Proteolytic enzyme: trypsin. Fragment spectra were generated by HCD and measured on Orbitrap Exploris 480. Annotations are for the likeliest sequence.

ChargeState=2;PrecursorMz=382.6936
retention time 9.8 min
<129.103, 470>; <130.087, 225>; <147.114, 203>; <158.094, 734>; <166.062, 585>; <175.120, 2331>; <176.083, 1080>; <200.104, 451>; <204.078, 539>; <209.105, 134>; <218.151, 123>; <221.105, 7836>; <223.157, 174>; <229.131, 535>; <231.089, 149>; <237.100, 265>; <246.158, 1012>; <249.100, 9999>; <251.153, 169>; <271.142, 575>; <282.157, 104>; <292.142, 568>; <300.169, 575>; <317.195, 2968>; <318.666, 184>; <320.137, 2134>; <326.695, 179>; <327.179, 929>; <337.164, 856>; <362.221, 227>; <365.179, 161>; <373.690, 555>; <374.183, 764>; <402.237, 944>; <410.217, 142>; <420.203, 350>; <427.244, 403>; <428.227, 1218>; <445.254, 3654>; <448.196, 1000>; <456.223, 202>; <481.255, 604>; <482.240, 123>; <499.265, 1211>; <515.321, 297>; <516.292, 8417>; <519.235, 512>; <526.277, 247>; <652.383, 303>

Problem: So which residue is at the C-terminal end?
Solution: Arginine [R].

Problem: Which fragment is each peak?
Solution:
ion	m/z
y1+	175.120
y2+	246.158
y3+	317.195
y4+	445.254
y5+	516.292
y6++	327.179
b2+	249.100
b3+	320.137
b4+	448.196
b5+	519.235
y1-NH3+	158.094
y2-NH3+	229.131
y3-NH3+	300.169
y4-H2O+	427.244
y4-NH3+	428.227
y5-NH3+	499.265
y6-NH3++	318.666
b2-H2O+	231.089
a2+	221.105
a3+	292.142
a4+	420.203
parent-H2O++	373.690
parent-NH3++	374.183
internal AQ	200.104
internal HA	209.105
internal AQA	271.142
internal HAQ	337.164

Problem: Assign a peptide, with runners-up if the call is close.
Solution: (pyro)-QHAQAAR (confidence 0.99)